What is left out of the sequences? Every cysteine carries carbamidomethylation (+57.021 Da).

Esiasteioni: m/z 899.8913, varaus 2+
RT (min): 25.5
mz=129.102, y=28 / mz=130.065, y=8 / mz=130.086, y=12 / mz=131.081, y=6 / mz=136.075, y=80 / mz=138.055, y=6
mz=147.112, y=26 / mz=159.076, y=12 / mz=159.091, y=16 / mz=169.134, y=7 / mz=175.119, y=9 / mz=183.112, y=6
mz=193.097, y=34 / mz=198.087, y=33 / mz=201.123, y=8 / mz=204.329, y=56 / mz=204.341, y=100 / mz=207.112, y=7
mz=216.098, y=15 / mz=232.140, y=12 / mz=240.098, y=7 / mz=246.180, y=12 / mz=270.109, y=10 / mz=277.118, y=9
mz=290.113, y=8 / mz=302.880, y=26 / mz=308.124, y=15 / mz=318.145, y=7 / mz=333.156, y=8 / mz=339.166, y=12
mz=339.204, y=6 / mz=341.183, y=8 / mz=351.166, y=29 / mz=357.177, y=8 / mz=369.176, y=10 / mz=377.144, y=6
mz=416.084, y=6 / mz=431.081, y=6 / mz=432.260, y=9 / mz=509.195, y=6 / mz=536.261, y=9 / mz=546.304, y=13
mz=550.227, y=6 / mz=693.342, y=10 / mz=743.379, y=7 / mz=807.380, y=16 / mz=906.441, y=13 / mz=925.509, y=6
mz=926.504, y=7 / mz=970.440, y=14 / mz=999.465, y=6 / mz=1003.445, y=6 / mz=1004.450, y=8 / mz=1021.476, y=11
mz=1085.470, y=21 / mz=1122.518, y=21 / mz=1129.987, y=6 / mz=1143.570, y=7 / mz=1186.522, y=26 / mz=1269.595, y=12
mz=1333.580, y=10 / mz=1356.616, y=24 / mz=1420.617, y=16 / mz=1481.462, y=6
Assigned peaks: 147.112 (y1); 246.180 (y2); 432.260 (y3); 546.304 (y4); 693.342 (y5); 807.380 (y6); 970.440 (y7); 1085.470 (y8); 1186.522 (y9); 1333.580 (y10); 1420.617 (y11); 159.076 (b2); 216.098 (b3); 129.102 (y1-H2O); 130.086 (y1-NH3); 743.379 (y6-CH4SO); 906.441 (y7-CH4SO); 1021.476 (y8-CH4SO); 1122.518 (y9-CH4SO); 1269.595 (y10-CH4SO); 1356.616 (y11-CH4SO); 198.087 (b3-H2O); 131.081 (a2); 290.113 (SGY-H2O internal); 308.124 (SGY internal); 136.075 (immonium Y); 159.091 (immonium W)
Rank 1: ASGYSFTDYNM[Oxidation]NWVK (prob. 0.99)
Modifications: oxidation on M11
Calculated mass: 1797.7668 Da
Explained intensity: 50%
Cleavages seen: 13 of 14
Neutral mass: 1797.768 Da
Order not fixed by the main ion series: A1-S2

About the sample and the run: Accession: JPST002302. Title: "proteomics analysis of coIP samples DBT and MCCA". The biological material was derived from Mus musculus. Sample details: genotype: wild type; treatment: IgG control pull-down. The proteins had been digested by trypsin. Instrument used: Q Exactive. Fragmentation used: HCD.